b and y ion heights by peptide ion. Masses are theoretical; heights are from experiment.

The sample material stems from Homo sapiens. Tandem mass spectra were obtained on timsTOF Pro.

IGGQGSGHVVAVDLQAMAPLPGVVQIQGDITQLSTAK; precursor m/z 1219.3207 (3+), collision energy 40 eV
406.230 43 y4
519.314 45 y5
810.912 16 b17++
846.430 100 b18++
951.499 17 b20++
983.054 35 y19++
1018.573 27 y20++
1033.552 14 y10

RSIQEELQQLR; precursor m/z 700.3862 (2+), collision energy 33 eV
544.320 61 y4
614.326 42 b5
657.404 68 y5
743.368 33 b6
856.452 45 b7
915.489 100 y7
984.511 59 b8
1043.548 41 y8
1112.569 36 b9
1225.654 94 b10
1243.664 60 y10

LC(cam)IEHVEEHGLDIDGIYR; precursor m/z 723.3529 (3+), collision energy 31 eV
274.122 88 b2
387.206 100 b3
508.288 44 y4
516.249 58 b4
574.264 60 b9++
623.315 52 y5
653.308 41 b5
708.841 84 y12++
716.830 77 b12++
736.399 55 y6
826.905 56 y14++
891.426 28 y15++
947.968 52 y16++
964.510 45 y8
1010.461 14 b8
1021.531 54 y9

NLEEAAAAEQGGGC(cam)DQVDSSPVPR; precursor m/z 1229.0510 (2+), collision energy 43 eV
486.219 59 b4
557.257 66 b5
628.294 75 b6
699.331 72 b7
757.384 67 y7
899.411 35 b9
1027.469 66 b10
1141.512 100 b12
1687.734 40 y16

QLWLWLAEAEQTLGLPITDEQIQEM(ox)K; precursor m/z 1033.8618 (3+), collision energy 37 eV
428.229 76 b3
727.393 50 b5
840.477 57 b6
911.514 7 b7
1111.594 31 b9
1137.509 100 y9

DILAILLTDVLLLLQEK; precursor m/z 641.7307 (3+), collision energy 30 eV
404.214 100 y3
413.239 53 b4
517.298 35 y4
526.324 36 b5
630.382 40 y5
639.408 43 b6
743.466 46 y6
752.492 27 b7
853.539 23 b8
856.550 45 y7
1171.693 19 y10
1284.777 36 y11

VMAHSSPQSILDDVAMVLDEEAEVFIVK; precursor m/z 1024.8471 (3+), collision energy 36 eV
231.116 46 b2
246.181 75 y2
359.265 49 y3
506.334 49 y4
519.755 26 b10++
526.244 30 b5
576.298 66 b11++
605.402 39 y5
613.276 54 b6
633.811 32 b12++
691.324 80 b13++
695.877 33 y12++
734.445 12 y6
740.859 89 b14++
761.397 27 y13++
776.377 47 b15++
796.916 24 y14++
805.482 39 y7
838.388 30 b8
841.897 100 b16++
891.432 32 b17++
925.420 30 b9
934.524 31 y8
947.974 66 b18++
961.477 34 y17++
1005.487 31 b19++
1018.019 32 y18++
1038.504 29 b10
1063.567 48 y9
1070.008 70 b20++
1134.530 18 b21++
1151.588 11 b11
1170.048 32 b22++
1178.594 87 y10
1234.570 24 b23++
1266.615 23 b12
1284.104 26 b24++
1291.678 23 y11
1357.638 28 b25++
1390.746 17 y12
1414.180 35 b26++
1480.710 25 b14
1551.747 17 b15
1592.824 23 y14